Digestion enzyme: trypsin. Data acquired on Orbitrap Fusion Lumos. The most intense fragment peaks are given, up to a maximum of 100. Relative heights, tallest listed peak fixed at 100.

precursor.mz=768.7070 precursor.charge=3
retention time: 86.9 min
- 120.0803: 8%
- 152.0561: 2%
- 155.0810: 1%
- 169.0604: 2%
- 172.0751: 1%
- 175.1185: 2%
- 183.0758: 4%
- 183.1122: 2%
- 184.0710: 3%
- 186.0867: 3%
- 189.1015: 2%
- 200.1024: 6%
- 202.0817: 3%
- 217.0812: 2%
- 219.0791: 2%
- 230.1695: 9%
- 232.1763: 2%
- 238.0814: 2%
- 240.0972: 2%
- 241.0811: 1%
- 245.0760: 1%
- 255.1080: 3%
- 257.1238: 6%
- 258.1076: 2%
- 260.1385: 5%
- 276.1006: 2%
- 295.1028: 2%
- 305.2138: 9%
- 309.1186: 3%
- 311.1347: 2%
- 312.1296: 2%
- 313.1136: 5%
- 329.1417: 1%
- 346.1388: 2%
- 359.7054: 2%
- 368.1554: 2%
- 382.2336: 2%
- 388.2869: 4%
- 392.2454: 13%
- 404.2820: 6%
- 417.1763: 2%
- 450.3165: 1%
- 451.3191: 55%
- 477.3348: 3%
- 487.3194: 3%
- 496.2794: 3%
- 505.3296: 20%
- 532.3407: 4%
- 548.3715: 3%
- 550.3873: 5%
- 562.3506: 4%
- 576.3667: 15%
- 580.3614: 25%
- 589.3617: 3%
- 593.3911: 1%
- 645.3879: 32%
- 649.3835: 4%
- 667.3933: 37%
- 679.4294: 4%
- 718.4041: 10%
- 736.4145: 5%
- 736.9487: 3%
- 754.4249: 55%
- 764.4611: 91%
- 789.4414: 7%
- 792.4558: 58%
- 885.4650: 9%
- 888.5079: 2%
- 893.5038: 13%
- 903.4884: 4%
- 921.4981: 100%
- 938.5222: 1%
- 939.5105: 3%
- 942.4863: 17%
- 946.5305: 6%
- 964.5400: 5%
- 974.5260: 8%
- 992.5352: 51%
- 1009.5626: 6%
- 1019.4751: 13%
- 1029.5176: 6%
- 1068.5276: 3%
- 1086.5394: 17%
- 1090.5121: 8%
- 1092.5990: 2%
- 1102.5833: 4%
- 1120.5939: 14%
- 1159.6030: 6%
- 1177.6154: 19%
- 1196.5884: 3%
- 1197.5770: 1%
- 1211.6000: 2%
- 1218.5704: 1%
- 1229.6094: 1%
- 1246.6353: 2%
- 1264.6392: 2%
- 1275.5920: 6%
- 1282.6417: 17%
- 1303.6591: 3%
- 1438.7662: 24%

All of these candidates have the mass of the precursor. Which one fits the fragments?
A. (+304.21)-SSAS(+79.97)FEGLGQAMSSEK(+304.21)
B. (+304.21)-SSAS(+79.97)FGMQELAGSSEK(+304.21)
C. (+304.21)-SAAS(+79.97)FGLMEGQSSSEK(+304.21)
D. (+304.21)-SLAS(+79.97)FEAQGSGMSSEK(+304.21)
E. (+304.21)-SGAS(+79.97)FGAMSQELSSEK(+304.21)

Candidate D.

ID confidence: firm
Explained peaks: 120.0803 Imm-F | 184.0710 GSG-H2O internal | 186.0867 QG internal | 200.1024 AQ internal | 202.0817 GSG internal | 217.0812 SE internal | 219.0791 MS internal | 257.1238 AQG internal | 276.1006 SGM internal | 305.2138 intact tag | 392.2454 b1+ | 451.3191 y1+ | 477.3348 a2+ | 487.3194 b2-H2O+ | 505.3296 b2+ | 548.3715 a3+ | 562.3506 y2-H2O+ | 576.3667 b3+ | 580.3614 y2+ | 645.3879 b4-H3PO4+ | 649.3835 y3-H2O+ | 667.3933 y3+ | 736.4145 y4-H2O+ | 754.4249 y4+ | 792.4558 b5-H3PO4+ | 885.4650 y5+ | 921.4981 b6-H3PO4+ | 942.4863 y6+ | 992.5352 b7-H3PO4+ | 1019.4751 b6+ | 1029.5176 y7+ | 1068.5276 y8-H2O+ | 1086.5394 y8+ | 1090.5121 b7+ | 1120.5939 b8-H3PO4+ | 1177.6154 b9-H3PO4+ | 1196.5884 y9-H2O+ | 1197.5770 y9-NH3+ | 1218.5704 b8+ | 1264.6392 b10-H3PO4+ | 1275.5920 b9+